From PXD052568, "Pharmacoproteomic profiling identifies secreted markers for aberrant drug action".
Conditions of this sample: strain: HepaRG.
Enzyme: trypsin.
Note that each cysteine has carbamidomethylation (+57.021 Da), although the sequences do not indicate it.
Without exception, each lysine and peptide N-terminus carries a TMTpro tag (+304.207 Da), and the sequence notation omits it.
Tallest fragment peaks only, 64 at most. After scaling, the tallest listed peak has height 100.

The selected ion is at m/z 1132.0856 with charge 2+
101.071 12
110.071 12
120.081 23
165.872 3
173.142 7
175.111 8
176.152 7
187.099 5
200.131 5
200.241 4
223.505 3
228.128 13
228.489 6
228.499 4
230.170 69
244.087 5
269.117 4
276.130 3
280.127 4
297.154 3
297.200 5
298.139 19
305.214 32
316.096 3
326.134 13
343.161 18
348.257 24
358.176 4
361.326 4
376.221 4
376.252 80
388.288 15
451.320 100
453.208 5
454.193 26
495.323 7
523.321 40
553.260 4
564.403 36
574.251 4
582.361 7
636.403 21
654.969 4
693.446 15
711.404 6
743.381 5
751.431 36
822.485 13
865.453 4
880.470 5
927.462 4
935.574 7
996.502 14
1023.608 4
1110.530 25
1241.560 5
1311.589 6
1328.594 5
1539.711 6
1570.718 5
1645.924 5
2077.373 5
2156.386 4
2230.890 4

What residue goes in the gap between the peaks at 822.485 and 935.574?
The gap equals 113.089 and corresponds to leucine or isoleucine (L/I), which has a residue mass of 113.084.

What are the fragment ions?
y1: 451.320
y2: 564.403
y3: 693.446
y4: 822.485
y5: 935.574
b1: 376.252
b2: 523.321
b3: 636.403
b4: 751.431
b5: 880.470
b7: 1110.530
b8: 1241.560
b9: 1328.594
b11: 1570.718
a1: 348.257
a2: 495.323
immonium F: 120.081
tag ion: 305.214

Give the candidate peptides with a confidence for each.
AFLDEDDMSLEEIK (0.99)